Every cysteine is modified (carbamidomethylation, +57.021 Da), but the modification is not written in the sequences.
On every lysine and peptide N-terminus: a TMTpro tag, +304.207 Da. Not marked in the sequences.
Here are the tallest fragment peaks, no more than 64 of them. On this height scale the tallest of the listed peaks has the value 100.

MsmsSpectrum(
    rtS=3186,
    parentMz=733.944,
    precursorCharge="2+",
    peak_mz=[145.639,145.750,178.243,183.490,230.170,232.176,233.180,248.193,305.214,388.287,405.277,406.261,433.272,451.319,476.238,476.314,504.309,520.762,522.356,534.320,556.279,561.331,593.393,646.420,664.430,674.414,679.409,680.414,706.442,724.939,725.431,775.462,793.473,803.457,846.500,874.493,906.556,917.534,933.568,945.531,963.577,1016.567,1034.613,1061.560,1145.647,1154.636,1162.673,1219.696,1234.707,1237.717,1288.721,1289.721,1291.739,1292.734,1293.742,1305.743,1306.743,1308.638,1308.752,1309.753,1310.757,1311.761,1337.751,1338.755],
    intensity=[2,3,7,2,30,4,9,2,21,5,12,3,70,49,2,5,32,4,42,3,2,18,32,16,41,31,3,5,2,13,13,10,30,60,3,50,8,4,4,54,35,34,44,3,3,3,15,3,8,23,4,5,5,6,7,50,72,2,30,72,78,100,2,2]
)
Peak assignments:
ion	m/z
y1	451.32
y2	522.36
y3	593.39
y4	664.43
y5	793.47
y6	906.56
y7	963.58
y8	1034.61
b1	433.27
b2	504.31
b3	561.33
b4	674.41
b5	803.46
b6	874.49
b7	945.53
b8	1016.57
y4-H2O	646.42
y5-H2O	775.46
a1	405.28
a2	476.31
a6	846.50
a7	917.53
precursor-H2O++	724.94
precursor-NH3++	725.43
intact tag	305.21
Call: QAGLEAAAK 99%
Modifications: only the fixed ones
Monoisotopic mass: 1465.8750 Da
Intensity explained: 55%
Protein match: E3 ubiquitin/ISG15 ligase TRIM25 (TRIM25, Q14258)
Protein positions: 417-425
Species: Homo sapiens
Precursor neutral mass: 1465.873 Da

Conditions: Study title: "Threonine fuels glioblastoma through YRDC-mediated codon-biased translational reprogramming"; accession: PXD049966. The sample analysed here came from Homo sapiens. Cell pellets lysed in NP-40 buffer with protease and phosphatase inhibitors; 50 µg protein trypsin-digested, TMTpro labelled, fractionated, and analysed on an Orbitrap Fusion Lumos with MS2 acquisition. Conditions of this sample: strain: GSC456; material: glioblastoma stem cells; health: glioblastoma; fraction: 04. enzyme=trypsin. Run on Orbitrap Fusion Lumos, fragmented with HCD.